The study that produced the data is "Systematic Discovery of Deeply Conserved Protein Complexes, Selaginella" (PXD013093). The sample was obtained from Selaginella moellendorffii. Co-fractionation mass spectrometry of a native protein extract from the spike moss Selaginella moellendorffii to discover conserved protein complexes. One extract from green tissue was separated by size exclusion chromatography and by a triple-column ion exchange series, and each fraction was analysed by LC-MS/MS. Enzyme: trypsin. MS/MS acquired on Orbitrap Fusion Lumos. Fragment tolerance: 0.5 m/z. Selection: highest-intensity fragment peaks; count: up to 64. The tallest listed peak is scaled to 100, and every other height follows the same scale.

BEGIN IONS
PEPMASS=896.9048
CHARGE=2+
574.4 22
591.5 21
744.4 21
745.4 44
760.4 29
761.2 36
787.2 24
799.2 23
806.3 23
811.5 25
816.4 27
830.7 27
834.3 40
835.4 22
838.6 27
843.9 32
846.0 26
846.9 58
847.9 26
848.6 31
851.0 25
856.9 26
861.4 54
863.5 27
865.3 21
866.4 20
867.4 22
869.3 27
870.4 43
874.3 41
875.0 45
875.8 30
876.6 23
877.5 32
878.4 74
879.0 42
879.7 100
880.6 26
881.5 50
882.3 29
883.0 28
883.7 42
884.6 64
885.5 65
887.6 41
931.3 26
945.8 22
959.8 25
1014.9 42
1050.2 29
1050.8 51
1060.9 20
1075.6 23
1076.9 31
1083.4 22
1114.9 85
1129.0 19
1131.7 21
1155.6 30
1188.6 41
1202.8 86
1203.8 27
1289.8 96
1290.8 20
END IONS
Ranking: {"LNLYSPEQDQQQQDS": "fairly confident, 90%"}
Formula: C74H113N21O31
Monoisotopic mass: 1791.7911 Da
Intensity explained: 17%
Backbone bonds with an ion: 5 of 14
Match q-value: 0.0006
From protein: NAD(P)H-quinone oxidoreductase subunit M, chloroplastic (SELMODRAFT_125882, D8SVC3)
Residues: 121-135
Neutral mass: 1791.795 Da
Stretches of unproven order: L1-Y4, P6-Q8, Q11-S15
Labelled peaks:
574.4  b5-NH3
591.5  b5
848.6  y7
945.8  b8
1060.9  b9
1188.6  b10
1202.8  y10
1203.8  y10 isotope
1289.8  y11
1290.8  y11 isotope